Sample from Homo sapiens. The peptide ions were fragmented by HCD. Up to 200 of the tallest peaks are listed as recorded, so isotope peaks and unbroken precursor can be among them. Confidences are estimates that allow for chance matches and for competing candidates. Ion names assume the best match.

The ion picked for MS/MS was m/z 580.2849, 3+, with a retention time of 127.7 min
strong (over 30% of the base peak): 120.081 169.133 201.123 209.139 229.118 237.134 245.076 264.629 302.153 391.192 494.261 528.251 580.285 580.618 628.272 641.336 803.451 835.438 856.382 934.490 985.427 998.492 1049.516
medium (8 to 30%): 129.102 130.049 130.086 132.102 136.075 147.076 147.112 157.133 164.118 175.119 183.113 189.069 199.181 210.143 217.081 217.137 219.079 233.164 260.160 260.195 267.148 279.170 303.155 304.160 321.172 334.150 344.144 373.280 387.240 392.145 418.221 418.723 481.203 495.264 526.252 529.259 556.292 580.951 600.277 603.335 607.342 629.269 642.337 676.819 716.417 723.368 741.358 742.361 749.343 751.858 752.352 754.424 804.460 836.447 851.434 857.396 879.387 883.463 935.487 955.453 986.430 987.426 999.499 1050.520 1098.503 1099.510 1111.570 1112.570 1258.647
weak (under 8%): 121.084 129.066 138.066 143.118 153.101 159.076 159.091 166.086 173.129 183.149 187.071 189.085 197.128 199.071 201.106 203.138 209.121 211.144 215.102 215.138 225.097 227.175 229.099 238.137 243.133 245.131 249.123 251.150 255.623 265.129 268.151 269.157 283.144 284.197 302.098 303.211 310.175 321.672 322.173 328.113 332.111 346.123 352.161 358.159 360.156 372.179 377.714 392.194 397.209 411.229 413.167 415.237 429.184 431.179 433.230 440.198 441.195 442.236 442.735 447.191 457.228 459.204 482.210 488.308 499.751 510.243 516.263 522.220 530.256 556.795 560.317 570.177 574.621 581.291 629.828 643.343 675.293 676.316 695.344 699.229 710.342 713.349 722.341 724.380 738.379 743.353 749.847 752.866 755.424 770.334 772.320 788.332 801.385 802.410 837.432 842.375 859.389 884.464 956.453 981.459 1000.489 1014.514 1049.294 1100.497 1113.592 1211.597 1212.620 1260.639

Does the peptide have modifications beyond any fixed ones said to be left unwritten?
No, none to report.

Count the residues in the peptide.
Residue count: 14.

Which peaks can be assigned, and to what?
m/z 175.119: y1
m/z 391.192: y3
m/z 528.251: y4
m/z 264.629: y4++
m/z 641.336: y5
m/z 321.172: y5++
m/z 754.424: y6
m/z 377.714: y6++
m/z 883.463: y7
m/z 442.236: y7++
m/z 998.492: y8
m/z 499.751: y8++
m/z 1111.570: y9
m/z 556.292: y9++
m/z 1258.647: y10
m/z 629.828: y10++
m/z 751.858: y12++
m/z 801.385: y13++
m/z 237.134: b2
m/z 352.161: b3
m/z 481.203: b4
m/z 628.272: b5
m/z 741.358: b6
m/z 856.382: b7
m/z 985.427: b8
m/z 1098.503: b9
m/z 1211.597: b10
m/z 510.243: y4-H2O
m/z 255.623: y4-H2O++
m/z 433.230: y7-H2O++
m/z 981.459: y8-NH3
m/z 743.353: y12-NH3++
m/z 334.150: b3-H2O
m/z 209.139: a2
m/z 600.277: a5
m/z 580.285: precursor+++
m/z 189.085: int(SE-CO)
m/z 199.071: int(SE-H2O)
m/z 199.181: int(LL-CO)
m/z 201.123: int(ID-CO)
m/z 215.102: int(VD)
m/z 215.138: int(EL-CO)
m/z 217.081: int(SE)
m/z 225.097: int(HS)
m/z 227.175: int(LL)
m/z 229.118: int(ID)
m/z 243.133: int(EL)
m/z 245.076: int(DE)
m/z 251.150: int(LH)
m/z 344.144: int(VDE)
m/z 358.159: int(IDE)
m/z 392.145: int(DEF)
m/z 120.081: immonium F
m/z 121.084: immonium F isotope
m/z 210.143: a2 isotope
m/z 211.144: a2 2nd isotope
m/z 238.137: b2 isotope
m/z 265.129: y4++ isotope
m/z 321.672: y5++ isotope
m/z 322.173: y5++ 2nd isotope
m/z 392.194: y3 isotope
m/z 442.735: y7++ isotope
m/z 482.210: b4 isotope
m/z 529.259: y4 isotope
m/z 556.795: y9++ isotope
m/z 580.618: precursor+++ isotope
m/z 580.951: precursor+++ 2nd isotope
m/z 629.269: b5 isotope
m/z 642.337: y5 isotope
m/z 643.343: y5 2nd isotope
m/z 742.361: b6 isotope
m/z 755.424: y6 isotope
m/z 884.464: y7 isotope
m/z 986.430: b8 isotope
m/z 987.426: b8 2nd isotope
m/z 999.499: y8 isotope
m/z 1099.510: b9 isotope
m/z 1112.570: y9 isotope

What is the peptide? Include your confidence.
HVDEFIDELLHSER
Est. probability: 0.99
Other contenders: none in contention

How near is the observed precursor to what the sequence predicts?
By calculation the m/z is 580.2847, which means an error of +0.4 ppm.